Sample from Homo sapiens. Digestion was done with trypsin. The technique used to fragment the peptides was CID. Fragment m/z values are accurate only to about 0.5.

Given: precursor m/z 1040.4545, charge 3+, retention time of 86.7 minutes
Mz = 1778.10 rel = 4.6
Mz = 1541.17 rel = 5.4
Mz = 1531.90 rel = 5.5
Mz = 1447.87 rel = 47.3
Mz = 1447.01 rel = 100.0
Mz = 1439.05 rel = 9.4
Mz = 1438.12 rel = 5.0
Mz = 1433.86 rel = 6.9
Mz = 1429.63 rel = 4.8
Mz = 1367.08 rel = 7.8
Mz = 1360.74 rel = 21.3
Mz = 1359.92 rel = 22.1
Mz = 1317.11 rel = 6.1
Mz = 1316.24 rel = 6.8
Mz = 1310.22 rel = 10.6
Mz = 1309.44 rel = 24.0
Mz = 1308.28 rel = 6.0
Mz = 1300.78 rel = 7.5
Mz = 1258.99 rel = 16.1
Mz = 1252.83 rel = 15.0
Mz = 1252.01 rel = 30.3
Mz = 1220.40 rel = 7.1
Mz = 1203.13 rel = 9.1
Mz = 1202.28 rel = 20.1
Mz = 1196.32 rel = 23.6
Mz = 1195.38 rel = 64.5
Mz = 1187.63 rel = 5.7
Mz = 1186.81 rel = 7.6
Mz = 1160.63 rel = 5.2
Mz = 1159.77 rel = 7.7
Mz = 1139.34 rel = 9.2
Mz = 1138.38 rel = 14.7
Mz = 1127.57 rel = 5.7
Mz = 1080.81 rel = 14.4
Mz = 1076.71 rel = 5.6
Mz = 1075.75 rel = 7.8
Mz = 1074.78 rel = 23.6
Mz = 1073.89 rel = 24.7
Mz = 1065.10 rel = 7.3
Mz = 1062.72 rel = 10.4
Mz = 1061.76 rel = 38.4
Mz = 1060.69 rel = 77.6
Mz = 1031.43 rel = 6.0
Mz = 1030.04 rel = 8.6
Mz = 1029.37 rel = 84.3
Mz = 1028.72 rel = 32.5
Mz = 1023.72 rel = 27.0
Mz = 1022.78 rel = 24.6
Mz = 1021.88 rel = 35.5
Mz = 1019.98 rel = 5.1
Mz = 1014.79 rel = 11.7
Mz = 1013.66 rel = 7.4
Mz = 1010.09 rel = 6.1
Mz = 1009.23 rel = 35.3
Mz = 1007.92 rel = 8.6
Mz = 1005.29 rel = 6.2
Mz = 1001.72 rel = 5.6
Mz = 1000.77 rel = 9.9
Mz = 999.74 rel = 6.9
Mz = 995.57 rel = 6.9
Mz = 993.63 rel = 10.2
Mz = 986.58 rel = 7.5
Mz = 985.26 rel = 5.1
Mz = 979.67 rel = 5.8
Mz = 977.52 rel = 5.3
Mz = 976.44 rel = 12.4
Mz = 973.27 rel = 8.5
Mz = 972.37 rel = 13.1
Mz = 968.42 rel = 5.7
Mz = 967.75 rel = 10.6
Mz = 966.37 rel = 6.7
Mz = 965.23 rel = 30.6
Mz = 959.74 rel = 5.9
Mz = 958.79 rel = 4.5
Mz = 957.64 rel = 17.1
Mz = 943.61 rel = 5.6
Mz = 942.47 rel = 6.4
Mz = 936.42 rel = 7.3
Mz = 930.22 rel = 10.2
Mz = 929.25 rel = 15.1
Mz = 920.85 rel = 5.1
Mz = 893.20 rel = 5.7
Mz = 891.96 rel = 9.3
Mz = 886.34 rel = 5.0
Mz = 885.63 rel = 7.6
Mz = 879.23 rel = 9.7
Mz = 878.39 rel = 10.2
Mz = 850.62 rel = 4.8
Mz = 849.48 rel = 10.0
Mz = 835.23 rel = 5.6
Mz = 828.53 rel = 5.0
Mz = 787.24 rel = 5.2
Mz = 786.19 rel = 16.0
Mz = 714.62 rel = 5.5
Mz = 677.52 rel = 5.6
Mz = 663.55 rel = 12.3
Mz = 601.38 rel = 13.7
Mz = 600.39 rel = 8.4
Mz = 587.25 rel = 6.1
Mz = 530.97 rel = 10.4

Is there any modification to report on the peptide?
Yep: propionamide on C3, carbamidomethylation on C9, carbamidomethylation on C16 and carbamidomethylation on C22.

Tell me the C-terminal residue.
Arginine, i.e. R.

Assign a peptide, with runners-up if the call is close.
QVC(pam)TDINEC(cam)ETGQHNC(cam)VPNSVC(cam)INTR
Conf.: highly likely, 85%

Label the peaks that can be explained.
663.55	y5
849.48	y7
1060.69	y9
530.97	y9²⁺
1159.77	y10
1433.86	y12
786.19	y13²⁺
878.39	y15²⁺
929.25	y16²⁺
993.63	y17²⁺
1073.89	y18²⁺
1138.38	y19²⁺
1195.38	y20²⁺
1252.01	y21²⁺
1359.92	y23²⁺
1447.01	y24²⁺
965.23	y24³⁺
600.39	b5-H2O
891.96	b15-H2O²⁺
972.37	b16-NH3²⁺ or b16-H2O²⁺
1021.88	b17-H2O²⁺ or b17-NH3²⁺
1309.44	y22²⁺ or b22²⁺
850.62	y7 iso1
1061.76	y9 iso1
1160.63	y10 iso1

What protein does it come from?
Cartilage oligomeric matrix protein (COMP, P49747), residues 176 to 201.